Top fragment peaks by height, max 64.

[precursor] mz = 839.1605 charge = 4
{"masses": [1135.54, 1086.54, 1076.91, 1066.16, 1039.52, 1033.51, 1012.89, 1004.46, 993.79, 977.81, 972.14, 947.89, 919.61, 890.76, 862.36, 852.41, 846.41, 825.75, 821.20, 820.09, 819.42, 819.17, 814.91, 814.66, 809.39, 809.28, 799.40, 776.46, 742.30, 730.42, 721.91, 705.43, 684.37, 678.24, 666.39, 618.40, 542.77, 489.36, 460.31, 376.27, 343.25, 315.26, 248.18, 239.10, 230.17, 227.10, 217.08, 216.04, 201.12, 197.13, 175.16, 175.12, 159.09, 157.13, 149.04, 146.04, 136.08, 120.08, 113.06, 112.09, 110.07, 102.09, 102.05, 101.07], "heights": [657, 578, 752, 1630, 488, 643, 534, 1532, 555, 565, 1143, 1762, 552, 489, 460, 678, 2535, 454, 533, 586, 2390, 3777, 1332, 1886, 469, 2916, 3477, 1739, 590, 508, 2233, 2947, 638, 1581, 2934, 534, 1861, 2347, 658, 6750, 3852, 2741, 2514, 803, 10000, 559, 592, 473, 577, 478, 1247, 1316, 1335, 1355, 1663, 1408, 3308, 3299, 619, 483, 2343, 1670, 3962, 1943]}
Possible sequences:
1. (tmt)-LPEDDERPPEEY(ph)DQPWEWK(tmt)K(tmt) | 90%
Modified residues: a TMT 6/10/11-plex tag on the N-terminus, phosphorylation on Y12, a TMT 6/10/11-plex tag on K19 and a TMT 6/10/11-plex tag on K20; Chemical formula: C141[13C]12H225N31[15N]3O48P; Theoretical neutral mass: 3352.6262 Da; Error: -4.0 ppm; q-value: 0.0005; Protein's organism: Mus musculus; Measured neutral mass: 3352.613 Da
What each peak is:
Imm-Q 101.07
Imm-E 102.05
Imm-R-NH3 112.09
Imm-Y 136.08
Imm-W 159.09
Imm-Y(ph) 216.04
intact tag 230.17
a1 315.26
b1 343.25
y1 376.27
y3++ 460.31
b7++ 542.77
y6++ 666.39
b4 684.37
y7-NH3++ 721.91
y7++ 730.42
PEDDER internal 742.30
b5 799.40
parent-H3PO4++++ 814.66
parent-H3PO4++++ isotope 814.91
y15+++ 852.41
y16+++ 890.76
y3 919.61
b13++ 947.89
y19+++ 1004.46
y13++ 1135.54

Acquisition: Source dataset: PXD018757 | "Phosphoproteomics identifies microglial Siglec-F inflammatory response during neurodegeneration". Species: Mus musculus. The sample: method: TMT labelled, phosphopeptide enrichment, LC-MS/MS; extract: phosphotyrosine enrichment. The proteins were cleaved with trypsin. Tandem mass spectra were obtained by HCD.